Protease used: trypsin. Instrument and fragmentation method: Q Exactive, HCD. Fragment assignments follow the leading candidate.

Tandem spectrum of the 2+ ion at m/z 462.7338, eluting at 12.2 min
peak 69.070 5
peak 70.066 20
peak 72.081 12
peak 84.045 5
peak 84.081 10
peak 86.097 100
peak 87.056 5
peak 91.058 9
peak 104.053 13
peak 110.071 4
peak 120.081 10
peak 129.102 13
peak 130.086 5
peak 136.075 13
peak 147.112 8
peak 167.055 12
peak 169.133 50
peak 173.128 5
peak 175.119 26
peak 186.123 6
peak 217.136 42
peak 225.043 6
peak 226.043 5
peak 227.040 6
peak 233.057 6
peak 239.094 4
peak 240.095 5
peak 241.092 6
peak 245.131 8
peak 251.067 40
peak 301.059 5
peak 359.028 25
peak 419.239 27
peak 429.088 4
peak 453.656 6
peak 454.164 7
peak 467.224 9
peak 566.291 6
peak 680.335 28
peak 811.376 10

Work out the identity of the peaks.
imm. L/I 86.097, a2 217.136, y5 680.335, y1 175.119, imm. M 104.053, imm. Y 136.075, imm. V 72.081, y6 811.376, y3 467.224, b2 245.131, y4 566.291, imm. E-H2O 84.045, imm. N 87.056

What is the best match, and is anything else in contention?
IMNVYER (confidence 98%)

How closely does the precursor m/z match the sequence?
Error in ppm: -0.5 (calculated m/z 462.7340).

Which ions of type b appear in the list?
b2.

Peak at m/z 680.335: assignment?
m/z 680.335, ion y5, the last 5 residues (NVYER), charge 1+.